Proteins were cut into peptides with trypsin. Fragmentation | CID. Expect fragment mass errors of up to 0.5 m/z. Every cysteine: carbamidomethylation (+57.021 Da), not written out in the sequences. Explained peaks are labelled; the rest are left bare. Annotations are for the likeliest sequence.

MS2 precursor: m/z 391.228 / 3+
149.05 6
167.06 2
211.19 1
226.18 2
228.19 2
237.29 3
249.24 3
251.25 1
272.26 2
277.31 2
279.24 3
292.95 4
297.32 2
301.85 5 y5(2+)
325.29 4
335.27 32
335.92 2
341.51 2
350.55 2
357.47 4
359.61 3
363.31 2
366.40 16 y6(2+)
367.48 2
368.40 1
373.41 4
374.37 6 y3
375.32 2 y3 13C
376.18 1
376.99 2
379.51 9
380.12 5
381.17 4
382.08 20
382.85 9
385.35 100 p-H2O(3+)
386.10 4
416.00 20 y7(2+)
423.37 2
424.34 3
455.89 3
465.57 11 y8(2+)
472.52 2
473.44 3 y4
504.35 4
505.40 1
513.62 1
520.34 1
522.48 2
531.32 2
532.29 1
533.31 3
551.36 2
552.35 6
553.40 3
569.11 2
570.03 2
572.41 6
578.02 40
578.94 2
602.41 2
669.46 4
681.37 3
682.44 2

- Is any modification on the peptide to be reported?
  Nope.

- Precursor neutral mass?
  (m/z − 1.00728) × 3 = 1170.662 Da.

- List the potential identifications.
  QNVVEEVVKK
Conf.: secure
Other possibilities: none

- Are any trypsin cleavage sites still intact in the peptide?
  Missed cleavage count: 1; located after K9.

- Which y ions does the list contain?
  y3, y4, y5, y6, y7 and y8.